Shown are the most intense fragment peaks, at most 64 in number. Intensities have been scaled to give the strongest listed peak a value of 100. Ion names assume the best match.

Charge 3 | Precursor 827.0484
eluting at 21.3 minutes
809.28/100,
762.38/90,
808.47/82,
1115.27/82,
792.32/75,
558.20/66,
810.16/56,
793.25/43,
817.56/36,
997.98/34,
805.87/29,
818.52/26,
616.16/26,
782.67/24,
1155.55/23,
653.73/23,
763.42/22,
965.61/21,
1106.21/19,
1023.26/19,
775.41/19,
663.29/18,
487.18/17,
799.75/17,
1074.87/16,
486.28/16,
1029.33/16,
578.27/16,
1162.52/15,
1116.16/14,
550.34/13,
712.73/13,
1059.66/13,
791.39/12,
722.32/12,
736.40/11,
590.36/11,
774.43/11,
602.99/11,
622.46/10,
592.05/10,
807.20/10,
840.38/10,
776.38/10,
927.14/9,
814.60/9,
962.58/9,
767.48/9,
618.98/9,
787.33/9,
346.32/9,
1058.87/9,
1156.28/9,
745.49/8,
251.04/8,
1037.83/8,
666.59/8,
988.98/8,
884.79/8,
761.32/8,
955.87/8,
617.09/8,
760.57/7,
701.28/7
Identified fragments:
m/z 486.28: y4
m/z 1155.55: y10
m/z 578.27: y10++
m/z 965.61: y18++
m/z 1023.26: y19++ +D
m/z 1115.27: y21++ +LA
m/z 251.04: b2 +HL
m/z 550.34: b5 +LAD
m/z 663.29: b13++
m/z 346.32: b3-H2O
m/z 1162.52: b11-H2O or y22-H2O++
Proposed peptide: HLLADAYSGHDGSPEM(ox)QPAPQNK [99%]
Modified residues: oxidation on M16
Formula: C105H159N31O37S
Calculated monoisotopic mass: 2478.1234 Da
Mass error: -0.0 ppm
Bonds covered: 5 of 22
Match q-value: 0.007
Species: Homo sapiens
Observed mass: 2478.123 Da
Termini: one end was not made by the enzyme

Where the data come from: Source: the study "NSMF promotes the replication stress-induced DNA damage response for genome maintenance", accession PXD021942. Organism of origin: Homo sapiens. FLAG-M2 immunoprecipitation of SFB-NSMF from HEK293T lysates, SDS-PAGE, Coomassie staining, in-gel tryptic digestion; nanoLC C18 (EASY-nLC 1200) with data-dependent acquisition on an Orbitrap Fusion Lumos. Conditions of this sample: strain: HEK293T; material: cell lysate; extract: FLAG-M2 immunoprecipitation, in-gel digest. Digestion protease: trypsin. Instrument = Orbitrap Fusion Lumos; fragmentation = CID. Low-resolution MS/MS; allow 0.5 m/z on fragment masses.